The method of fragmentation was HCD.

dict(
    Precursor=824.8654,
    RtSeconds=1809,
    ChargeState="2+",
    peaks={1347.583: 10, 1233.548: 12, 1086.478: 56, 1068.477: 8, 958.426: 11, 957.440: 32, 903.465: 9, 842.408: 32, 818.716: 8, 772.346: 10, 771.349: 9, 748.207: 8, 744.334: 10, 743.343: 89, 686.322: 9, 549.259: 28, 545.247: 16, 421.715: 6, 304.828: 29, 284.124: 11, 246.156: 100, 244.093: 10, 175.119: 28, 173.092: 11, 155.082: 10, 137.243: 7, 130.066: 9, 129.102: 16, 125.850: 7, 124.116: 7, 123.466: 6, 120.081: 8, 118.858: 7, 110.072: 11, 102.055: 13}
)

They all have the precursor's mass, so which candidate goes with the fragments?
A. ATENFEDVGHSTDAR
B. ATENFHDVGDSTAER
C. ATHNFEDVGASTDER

Answer: A

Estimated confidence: 99%
Peaks accounted for: 102.06 = imm E, 110.07 = imm H, 120.08 = imm F, 155.08 = b2-H2O, 173.09 = b2, 175.12 = y1, 244.09 = EN internal, 246.16 = y2, 284.12 = b3-H2O, 421.72 = y8^2, 549.26 = y5, 686.32 = y6, 743.34 = y7, 842.41 = y8, 957.44 = y9, 1068.48 = y10-H2O, 1086.48 = y10, 1233.55 = y11, 1347.58 = y12